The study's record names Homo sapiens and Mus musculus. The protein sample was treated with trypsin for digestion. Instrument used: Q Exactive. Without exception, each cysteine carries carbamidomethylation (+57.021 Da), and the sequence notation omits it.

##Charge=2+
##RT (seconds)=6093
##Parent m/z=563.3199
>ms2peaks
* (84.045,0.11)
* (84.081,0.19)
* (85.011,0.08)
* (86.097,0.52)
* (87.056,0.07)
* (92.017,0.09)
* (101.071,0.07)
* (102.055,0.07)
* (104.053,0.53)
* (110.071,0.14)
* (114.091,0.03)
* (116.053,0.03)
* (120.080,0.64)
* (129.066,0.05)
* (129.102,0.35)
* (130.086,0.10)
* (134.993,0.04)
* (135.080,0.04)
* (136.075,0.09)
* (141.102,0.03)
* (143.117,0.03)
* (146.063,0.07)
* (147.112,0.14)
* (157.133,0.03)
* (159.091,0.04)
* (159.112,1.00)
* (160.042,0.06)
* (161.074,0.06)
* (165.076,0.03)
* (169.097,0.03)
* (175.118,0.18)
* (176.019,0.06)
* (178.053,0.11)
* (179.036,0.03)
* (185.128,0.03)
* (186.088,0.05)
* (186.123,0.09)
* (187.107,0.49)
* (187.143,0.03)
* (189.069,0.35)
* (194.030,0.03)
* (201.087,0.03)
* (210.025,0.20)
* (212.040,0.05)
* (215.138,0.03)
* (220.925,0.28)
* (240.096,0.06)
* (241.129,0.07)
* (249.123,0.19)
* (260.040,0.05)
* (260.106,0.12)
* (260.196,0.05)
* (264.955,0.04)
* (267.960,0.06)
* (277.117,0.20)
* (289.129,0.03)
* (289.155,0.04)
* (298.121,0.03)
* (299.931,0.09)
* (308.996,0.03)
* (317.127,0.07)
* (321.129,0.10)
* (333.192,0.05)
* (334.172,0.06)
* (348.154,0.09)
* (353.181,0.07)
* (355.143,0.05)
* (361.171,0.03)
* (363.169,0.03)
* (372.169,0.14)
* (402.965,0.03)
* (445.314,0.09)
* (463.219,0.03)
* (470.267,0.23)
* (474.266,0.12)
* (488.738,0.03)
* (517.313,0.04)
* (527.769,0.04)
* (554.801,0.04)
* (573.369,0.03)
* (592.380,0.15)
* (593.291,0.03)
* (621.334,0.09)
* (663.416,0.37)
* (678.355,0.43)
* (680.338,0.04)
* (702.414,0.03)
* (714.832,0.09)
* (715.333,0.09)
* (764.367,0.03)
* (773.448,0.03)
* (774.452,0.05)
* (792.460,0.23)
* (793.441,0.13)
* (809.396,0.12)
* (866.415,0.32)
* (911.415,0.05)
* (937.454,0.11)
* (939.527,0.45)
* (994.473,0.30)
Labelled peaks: a2 159.112, Imm-F 120.080, Imm-L/I 86.097, b2 187.107, y8 939.527, y6 663.416, y1-H2O 129.102, y7 792.460, y8²⁺ 470.267, Imm-K-NH3 84.081, y5 592.380, y1 147.112, Imm-E-H2O 84.045, y1-NH3 130.086, y4 445.314, int. FEA 348.154, Imm-E 102.055, b3 334.172, y7-H2O 774.452, y2 260.196, int. FGK 333.192, precursor-NH3²⁺ 554.801, b4 463.219, b2-H2O 169.097
ID: SVFEAFGKIK
Chance of being right: 0.99
Also possible: nothing close
Formula: C54H84N12O14
Monoisotopic mass: 1124.6230 Da
Intensity explained: 45%
Cleavages seen: 7 of 9
Neutral mass: 1124.625 Da
Order not shown by the fragments: S1-V2, G7-K8
Further peaks fit a co-eluting peptide: MGAGMGFGLER/2 at m/z 563.26, with y1 175.118, b2 189.069, b3 260.106, b4 317.127, y4 474.266, y5 621.334, y6 678.355, y7 809.396, y8 866.415, y9 937.454, y10 994.473